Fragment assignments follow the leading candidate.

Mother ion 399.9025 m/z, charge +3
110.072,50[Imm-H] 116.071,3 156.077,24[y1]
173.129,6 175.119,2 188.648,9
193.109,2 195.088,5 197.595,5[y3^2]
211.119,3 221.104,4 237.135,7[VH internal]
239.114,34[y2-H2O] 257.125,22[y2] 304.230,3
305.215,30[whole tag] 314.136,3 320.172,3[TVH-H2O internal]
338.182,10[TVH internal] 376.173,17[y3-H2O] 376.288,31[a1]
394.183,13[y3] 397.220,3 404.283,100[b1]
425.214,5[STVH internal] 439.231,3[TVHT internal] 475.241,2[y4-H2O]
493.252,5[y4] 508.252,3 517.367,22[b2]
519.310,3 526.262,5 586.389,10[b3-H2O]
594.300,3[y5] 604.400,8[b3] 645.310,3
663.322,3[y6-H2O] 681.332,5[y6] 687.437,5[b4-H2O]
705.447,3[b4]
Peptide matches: {"(tmtpro)-VLSTVHTH": "confident, 99%"}
Elemental formula: C47[13C]7H89N13[15N]2O15 | Theoretical neutral mass: 1196.6838 Da | Matched intensity: 88% | Cleavages seen: 7 of 7 | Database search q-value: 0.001 | Protein: Aminoacyl tRNA synthase complex-interacting multifunctional protein 2 (AIMP2, Q13155) | Protein positions: 148-155 | Protein's organism: Homo sapiens | Neutral mass: 1196.686 Da | Order taken from the database: none

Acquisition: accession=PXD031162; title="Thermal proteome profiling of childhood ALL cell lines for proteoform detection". The analysed material came from Homo sapiens. Recorded for this sample: material: cells; health: childhood B cell precursor acute lymphoblastic leukemia; extract: soluble protein after heat treatment; fraction: 55. The peptides result from digestion with trypsin. Fragment spectra were generated by HCD and measured on Q Exactive HF.